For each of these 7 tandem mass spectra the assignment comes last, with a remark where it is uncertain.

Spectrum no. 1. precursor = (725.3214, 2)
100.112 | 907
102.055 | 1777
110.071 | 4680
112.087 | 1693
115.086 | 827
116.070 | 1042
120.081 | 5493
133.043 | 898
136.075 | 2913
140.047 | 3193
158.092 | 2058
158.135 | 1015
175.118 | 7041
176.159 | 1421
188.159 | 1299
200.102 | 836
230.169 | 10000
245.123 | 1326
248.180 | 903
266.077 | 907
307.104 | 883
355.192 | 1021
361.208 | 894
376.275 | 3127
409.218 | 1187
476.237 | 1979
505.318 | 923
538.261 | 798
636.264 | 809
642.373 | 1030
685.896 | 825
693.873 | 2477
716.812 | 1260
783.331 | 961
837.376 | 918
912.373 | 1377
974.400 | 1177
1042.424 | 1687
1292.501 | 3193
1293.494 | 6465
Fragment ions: 102.055 imm E, 112.087 imm R-NH3, 120.081 imm F, 133.043 imm C(cam), 158.092 y1-NH3, 175.118 y1, 230.169 whole tag, 245.123 y2-NH3, 361.208 b1, 409.218 y3, 476.237 b2, 538.261 y4, 636.264 b3, 716.812 precursor-NH3++, 783.331 b4, 912.373 b5, 974.400 y7
Peptide call: (tmt)-MDC(cam)FEEFSR
Assignment confidence: fairly high, 95%
Formula: C59[13C]4H93N14[15N]O20S2 | Theoretical neutral mass: 1448.6267 Da | Cleavages seen: 7 of 8 | Neutral mass: 1448.628 Da | Residues whose order the peaks leave open: F7-S8

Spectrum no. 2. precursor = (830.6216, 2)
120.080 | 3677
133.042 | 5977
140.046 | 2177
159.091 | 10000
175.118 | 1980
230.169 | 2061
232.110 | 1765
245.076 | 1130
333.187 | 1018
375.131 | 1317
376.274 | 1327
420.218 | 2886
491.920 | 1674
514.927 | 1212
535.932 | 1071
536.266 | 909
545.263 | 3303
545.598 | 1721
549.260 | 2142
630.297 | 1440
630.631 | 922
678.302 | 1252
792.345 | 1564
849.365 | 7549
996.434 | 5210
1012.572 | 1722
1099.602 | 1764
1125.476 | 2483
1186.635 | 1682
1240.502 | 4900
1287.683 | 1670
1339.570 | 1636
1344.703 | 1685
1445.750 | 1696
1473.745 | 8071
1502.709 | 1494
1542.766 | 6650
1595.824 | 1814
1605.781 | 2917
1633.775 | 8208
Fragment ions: -
Peptide call: unassigned
Neutral mass: 1659.229 Da

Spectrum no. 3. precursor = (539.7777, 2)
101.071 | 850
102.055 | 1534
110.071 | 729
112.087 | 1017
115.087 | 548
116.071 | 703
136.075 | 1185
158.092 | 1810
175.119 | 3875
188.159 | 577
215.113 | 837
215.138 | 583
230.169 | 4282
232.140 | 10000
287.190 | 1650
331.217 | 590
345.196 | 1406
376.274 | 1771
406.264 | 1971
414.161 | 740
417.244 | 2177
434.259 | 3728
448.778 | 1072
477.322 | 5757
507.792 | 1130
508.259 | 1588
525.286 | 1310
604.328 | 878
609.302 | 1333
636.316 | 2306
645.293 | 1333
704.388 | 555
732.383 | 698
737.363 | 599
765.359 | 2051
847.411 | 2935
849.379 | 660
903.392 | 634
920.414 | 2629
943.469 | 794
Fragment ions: -
Peptide call: no peptide assigned
Neutral mass: 1077.541 Da

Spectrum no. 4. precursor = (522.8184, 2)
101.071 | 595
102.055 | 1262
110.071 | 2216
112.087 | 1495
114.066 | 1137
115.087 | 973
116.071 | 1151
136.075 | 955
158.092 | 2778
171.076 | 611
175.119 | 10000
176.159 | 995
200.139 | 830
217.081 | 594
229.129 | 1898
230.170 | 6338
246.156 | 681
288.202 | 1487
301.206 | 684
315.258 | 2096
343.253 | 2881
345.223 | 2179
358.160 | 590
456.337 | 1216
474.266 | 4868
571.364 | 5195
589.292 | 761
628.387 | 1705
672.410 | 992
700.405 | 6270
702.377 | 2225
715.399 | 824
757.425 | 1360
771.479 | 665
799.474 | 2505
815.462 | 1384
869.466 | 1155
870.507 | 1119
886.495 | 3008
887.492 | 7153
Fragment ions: 102.055 imm E, 112.087 imm R-NH3, 158.092 y1-NH3, 175.119 y1, 229.129 y2-NH3, 230.170 whole tag, 246.156 y2, 315.258 a1, 343.253 b1, 345.223 y3, 358.160 internal LDE, 456.337 b2, 474.266 y4, 571.364 b3, 589.292 y5, 672.410 a4, 700.405 b4, 702.377 y6, 771.479 a5, 799.474 b5, 870.507 b6
Peptide call: (tmt)-ILDEVAR
Assignment confidence: fairly high, 95%
Formula: C43[13C]4H82N11[15N]O14 | Theoretical neutral mass: 1043.6178 Da | Cleavages seen: 6 of 6 | Neutral mass: 1043.622 Da | Residues whose order the peaks leave open: none

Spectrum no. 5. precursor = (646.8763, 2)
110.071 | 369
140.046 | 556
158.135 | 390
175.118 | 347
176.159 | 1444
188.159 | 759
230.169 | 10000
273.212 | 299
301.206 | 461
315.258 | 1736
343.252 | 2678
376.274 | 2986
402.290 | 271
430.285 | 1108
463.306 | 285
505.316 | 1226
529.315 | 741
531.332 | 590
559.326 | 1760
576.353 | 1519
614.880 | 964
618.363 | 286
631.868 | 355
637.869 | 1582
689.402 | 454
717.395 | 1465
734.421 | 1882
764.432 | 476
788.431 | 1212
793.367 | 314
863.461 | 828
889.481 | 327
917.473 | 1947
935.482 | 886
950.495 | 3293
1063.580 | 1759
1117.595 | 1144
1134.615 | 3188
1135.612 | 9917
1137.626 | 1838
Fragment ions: 230.169 whole tag, 315.258 a1, 343.252 b1, 376.274 y1, 402.290 a2, 430.285 b2, 505.316 y2, 531.332 a3, 559.326 b3, 576.353 y3, 637.869 precursor-H2O++, 689.402 a5, 717.395 b5, 734.421 y5, 788.431 b6, 863.461 y6, 889.481 a7, 917.473 b7, 950.495 y7
Peptide call: (tmt)-LSESAAEK(tmt)
Assignment confidence: medium, 75%
Neutral mass: 1291.738 Da

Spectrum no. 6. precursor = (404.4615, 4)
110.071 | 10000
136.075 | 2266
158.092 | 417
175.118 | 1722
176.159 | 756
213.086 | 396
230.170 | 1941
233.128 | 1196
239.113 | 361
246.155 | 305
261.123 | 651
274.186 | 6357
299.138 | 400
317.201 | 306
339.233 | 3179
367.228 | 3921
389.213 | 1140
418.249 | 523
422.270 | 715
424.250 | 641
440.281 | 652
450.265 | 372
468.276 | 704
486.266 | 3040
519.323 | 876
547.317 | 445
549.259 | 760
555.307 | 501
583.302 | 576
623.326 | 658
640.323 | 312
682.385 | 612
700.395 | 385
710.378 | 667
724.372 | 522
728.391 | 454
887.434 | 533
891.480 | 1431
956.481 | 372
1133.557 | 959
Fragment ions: 110.071 imm H, 136.075 imm Y, 158.092 y1-NH3, 175.118 y1, 213.086 internal PD, 230.170 whole tag, 233.128 internal PY-CO, 239.113 internal TH, 261.123 internal PY, 274.186 y2, 339.233 a1, 367.228 b1, 389.213 y3, 440.281 a2, 450.265 b2-H2O, 468.276 b2, 486.266 y4, 547.317 b3-H2O, 623.326 y5, 700.395 a4, 710.378 b4-H2O, 724.372 y6, 728.391 b4, 887.434 y7
Peptide call: (tmt)-HTPYYTHPDVR
Assignment confidence: high, 99%
Formula: C71[13C]4H108N19[15N]O20 | Theoretical neutral mass: 1613.8153 Da | Cleavages seen: 9 of 10 | Neutral mass: 1613.817 Da | Residues whose order the peaks leave open: P3-Y4

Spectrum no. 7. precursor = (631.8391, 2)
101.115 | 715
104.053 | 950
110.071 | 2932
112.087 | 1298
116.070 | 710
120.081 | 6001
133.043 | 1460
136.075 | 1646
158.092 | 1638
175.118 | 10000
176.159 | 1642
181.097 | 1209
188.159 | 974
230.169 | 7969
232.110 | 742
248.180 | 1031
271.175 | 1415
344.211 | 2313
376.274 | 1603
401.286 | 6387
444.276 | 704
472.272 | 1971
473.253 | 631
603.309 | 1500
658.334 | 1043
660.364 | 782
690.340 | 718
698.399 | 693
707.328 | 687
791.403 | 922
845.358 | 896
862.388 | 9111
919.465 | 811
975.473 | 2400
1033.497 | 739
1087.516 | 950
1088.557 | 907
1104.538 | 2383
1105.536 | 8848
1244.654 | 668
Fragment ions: 104.053 imm M, 112.087 imm R-NH3, 158.092 y1-NH3, 175.118 y1, 230.169 whole tag, 271.175 y2-NH3, 344.211 b1, 401.286 y3, 444.276 a2, 472.272 b2, 603.309 b3, 660.364 y6, 690.340 b4, 791.403 y7, 845.358 b6-NH3, 862.388 b6, 919.465 y8, 975.473 b7, 1088.557 b8
Peptide call: (tmt)-NQMSGDLLR
Assignment confidence: high, 98%
Formula: C49[13C]4H92N15[15N]O17S | Theoretical neutral mass: 1261.6652 Da | Cleavages seen: 7 of 8 | Neutral mass: 1261.664 Da | Residues whose order the peaks leave open: G5-D6

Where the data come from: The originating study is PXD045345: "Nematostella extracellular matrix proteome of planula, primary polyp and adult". The specimen is from Nematostella vectensis. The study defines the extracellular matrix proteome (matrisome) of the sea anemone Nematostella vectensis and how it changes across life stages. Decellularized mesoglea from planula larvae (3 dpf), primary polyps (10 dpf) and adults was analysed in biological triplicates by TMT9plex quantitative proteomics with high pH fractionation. Proteins were digested with trypsin. The spectra were recorded on Q Exactive.